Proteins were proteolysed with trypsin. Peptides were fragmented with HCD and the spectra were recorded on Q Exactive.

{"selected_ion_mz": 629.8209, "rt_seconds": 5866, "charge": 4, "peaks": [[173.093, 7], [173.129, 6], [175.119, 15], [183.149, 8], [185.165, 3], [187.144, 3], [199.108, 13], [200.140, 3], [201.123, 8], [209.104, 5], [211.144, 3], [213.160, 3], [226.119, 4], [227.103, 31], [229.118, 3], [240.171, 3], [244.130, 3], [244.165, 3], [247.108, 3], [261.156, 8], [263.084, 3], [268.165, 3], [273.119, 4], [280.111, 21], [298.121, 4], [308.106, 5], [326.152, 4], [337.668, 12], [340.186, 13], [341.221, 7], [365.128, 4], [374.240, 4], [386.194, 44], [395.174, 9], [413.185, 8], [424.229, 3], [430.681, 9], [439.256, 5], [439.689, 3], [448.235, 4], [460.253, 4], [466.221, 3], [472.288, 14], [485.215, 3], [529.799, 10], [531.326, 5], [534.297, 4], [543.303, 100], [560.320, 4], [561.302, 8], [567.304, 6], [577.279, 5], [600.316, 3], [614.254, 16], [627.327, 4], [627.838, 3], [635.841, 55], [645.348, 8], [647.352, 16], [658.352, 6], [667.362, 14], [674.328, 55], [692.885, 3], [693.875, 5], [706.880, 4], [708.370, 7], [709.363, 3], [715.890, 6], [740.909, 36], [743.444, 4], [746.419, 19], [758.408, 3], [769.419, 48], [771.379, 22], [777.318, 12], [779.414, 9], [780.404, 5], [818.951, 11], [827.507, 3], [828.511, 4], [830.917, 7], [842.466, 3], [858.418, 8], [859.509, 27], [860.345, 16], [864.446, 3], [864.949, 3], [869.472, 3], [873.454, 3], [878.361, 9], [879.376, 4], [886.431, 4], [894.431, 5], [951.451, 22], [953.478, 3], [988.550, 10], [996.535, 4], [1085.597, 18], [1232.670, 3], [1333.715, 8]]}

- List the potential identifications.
  LSYKYDLLHVTPPMSPPEC[Carbamidomethyl]LR
Chance of being right: 99%
Other candidates: -

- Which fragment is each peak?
  674.33 -> y(5) | 386.19 -> y(6)^2+ | 771.38 -> y(6) | 175.12 -> y(1) | 667.36 -> b(11)^2+ | 337.67 -> y(5)^2+ | 1333.72 -> b(11) | 858.42 -> y(7) | 201.12 -> b(2) | 413.19 -> PPMS internal | 567.30 -> b(9)^2+ | 715.89 -> b(12)^2+ | 173.13 -> a(2) | 658.35 -> b(11)-H2O^2+ | 577.28 -> y(4) | 706.88 -> b(12)-H2O^2+ | 448.24 -> y(3) | 326.15 -> PPM internal | 996.54 -> b(8) | 864.95 -> b(15)-NH3^2+ | 1232.67 -> b(10) | 864.45 -> b(15)-H2O^2+ | 873.45 -> b(15)^2+

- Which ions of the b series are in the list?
  b2, b8, b9, b10, b11, b12 and b15.

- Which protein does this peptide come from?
  Sulfide:quinone oxidoreductase, mitochondrial (NEMVEDRAFT_v1g157740, A7REX4), residues 277 to 297.